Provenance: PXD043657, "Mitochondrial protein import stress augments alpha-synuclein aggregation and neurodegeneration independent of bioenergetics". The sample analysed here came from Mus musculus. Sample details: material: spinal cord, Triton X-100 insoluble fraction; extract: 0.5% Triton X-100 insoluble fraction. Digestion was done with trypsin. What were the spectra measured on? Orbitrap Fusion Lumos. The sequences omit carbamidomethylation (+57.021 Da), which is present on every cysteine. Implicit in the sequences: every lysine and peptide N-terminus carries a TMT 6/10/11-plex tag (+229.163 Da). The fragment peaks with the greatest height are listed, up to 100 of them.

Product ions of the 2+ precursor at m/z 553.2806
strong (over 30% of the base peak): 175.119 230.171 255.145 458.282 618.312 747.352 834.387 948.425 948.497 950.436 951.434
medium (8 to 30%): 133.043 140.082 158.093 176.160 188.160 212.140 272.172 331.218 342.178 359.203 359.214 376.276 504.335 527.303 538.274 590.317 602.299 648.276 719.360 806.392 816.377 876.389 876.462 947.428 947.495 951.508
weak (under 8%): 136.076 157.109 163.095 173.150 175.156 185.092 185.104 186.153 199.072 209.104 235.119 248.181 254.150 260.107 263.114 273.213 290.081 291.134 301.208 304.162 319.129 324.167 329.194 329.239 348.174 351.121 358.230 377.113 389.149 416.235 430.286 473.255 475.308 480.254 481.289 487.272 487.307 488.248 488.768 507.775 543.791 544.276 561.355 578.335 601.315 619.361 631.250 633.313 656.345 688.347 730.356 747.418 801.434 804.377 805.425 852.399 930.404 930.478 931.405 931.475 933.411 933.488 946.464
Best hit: EVCESPR
Confidence: 99%
Formula: C42[13C]4H77N12[15N]O16S
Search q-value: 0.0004
Protein: Synaptotagmin-11 (Syt11, Q9R0N3)
Location: 412-418
Species: Mus musculus
Order not shown by the fragments: none
Assignments: 175.119 -> y1 | 272.172 -> y2 | 359.203 -> y3 | 488.248 -> y4 | 648.276 -> y5 | 359.214 -> b1 | 458.282 -> b2 | 618.312 -> b3 | 747.352 -> b4 | 834.387 -> b5 | 157.109 -> y1-H2O | 158.093 -> y1-NH3 | 255.145 -> y2-NH3 | 342.178 -> y3-NH3 | 631.250 -> y5-NH3 | 816.377 -> b5-H2O | 331.218 -> a1 | 430.286 -> a2 | 590.317 -> a3 | 719.360 -> a4 | 806.392 -> a5 | 544.276 -> precursor-H2O^2 | 377.113 -> internal-CES | 389.149 -> internal-VCE | 133.043 -> immonium C(cam) | 230.171 -> whole tag
Apparently also in the isolation window: GANESLER/2 at m/z 552.80, with 304.162 -> y2 | 358.230 -> b2 | 601.315 -> b4 | 688.347 -> b5 | 801.434 -> b6 | 930.478 -> b7